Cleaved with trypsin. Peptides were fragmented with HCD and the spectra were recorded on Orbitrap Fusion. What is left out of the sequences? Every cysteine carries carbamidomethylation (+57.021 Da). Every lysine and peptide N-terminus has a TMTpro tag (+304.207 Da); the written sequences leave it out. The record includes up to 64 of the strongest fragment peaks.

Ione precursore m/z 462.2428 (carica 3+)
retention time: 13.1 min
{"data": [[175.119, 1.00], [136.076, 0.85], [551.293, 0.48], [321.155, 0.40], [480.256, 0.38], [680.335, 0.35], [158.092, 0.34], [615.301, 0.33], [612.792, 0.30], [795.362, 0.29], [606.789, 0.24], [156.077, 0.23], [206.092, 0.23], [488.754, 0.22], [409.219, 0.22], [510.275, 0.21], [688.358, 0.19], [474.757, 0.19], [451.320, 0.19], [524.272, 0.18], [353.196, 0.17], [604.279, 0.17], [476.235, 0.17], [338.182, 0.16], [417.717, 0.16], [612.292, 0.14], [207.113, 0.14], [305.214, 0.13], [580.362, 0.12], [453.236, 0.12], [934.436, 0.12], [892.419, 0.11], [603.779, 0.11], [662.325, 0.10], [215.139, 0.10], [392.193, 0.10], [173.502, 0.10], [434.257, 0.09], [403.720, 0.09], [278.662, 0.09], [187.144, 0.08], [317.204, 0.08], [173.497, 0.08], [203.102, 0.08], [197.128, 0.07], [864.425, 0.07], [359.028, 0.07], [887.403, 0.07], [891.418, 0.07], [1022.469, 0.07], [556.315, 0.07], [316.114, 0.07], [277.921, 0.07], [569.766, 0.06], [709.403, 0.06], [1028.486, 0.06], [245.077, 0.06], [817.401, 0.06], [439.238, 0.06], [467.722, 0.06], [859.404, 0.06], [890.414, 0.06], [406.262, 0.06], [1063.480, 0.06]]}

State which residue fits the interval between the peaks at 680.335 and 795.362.
With a residue mass of 115.027, aspartate (D) matches the gap of 115.027.

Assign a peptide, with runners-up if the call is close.
  ERDEAAAYR	firm

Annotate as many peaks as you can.
136.076 [Imm-Y], 158.092 [y1-NH3], 175.119 [y1], 245.077 [internal DE], 305.214 [whole tag], 316.114 [internal DEA], 321.155 [y2-NH3], 338.182 [y2], 353.196 [b3^2+], 392.193 [y3-NH3], 406.262 [a1], 409.219 [y3], 417.717 [b4^2+], 434.257 [b1], 453.236 [b5^2+], 467.722 [y8-NH3^2+], 476.235 [y8^2+], 480.256 [y4], 488.754 [b6^2+], 524.272 [b7^2+], 551.293 [y5], 662.325 [y6-H2O], 680.335 [y6], 688.358 [b3-NH3], 795.362 [y7], 817.401 [b4-NH3], 934.436 [y8-NH3]

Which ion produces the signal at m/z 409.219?
Assignment for m/z 409.219: y3, i.e. the last 3 residues (AYR), charge 1+.

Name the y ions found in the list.
y1, y2, y3, y4, y5, y6, y7 and y8.

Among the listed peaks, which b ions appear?
b1, b3, b4, b5, b6 and b7.